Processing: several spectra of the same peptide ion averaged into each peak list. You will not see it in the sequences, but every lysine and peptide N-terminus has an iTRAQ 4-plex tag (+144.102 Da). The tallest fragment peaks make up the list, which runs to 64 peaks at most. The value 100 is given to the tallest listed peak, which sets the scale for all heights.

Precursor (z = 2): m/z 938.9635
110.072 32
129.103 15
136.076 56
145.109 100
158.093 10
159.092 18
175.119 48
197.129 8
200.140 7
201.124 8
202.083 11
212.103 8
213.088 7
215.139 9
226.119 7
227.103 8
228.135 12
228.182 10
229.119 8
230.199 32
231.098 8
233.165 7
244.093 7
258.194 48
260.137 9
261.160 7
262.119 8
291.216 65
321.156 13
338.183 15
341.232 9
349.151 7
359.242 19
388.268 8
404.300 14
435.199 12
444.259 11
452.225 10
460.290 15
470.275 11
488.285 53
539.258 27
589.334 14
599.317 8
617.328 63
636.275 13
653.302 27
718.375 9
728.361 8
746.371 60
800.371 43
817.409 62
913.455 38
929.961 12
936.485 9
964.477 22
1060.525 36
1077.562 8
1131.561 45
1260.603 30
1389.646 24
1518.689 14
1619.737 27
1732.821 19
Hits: {"LTEEEAFLFNSNYR": 0.99}
Mods: only the fixed ones
Chemical formula: C82[13C]3H125N20[15N]O27
What each peak is: 175.119 [y1], 338.183 [y2], 452.225 [y3], 539.258 [y4], 653.302 [y5], 800.371 [y6], 913.455 [y7], 1060.525 [y8], 1131.561 [y9], 1260.603 [y10], 1389.646 [y11], 1518.689 [y12], 1619.737 [y13], 258.194 [b1], 359.242 [b2], 488.285 [b3], 617.328 [b4], 746.371 [b5], 817.409 [b6], 964.477 [b7], 1077.562 [b8], 158.093 [y1-NH3], 321.156 [y2-NH3], 435.199 [y3-NH3], 636.275 [y5-NH3], 341.232 [b2-H2O], 470.275 [b3-H2O], 599.317 [b4-H2O], 728.361 [b5-H2O], 230.199 [a1], 460.290 [a3], 589.334 [a4], 718.375 [a5], 936.485 [a7], 929.961 [prec-H2O++], 202.083 [internal-NS], 213.088 [internal-TE-H2O], 231.098 [internal-TE], 233.165 [internal-FL-CO], 261.160 [internal-FL], 262.119 [internal-FN], 349.151 [internal-FNS], 136.076 [imm. Y], 145.109 [cleaved tag]

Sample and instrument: This sample is of Plasmodium falciparum origin. Fragment ions were generated by HCD.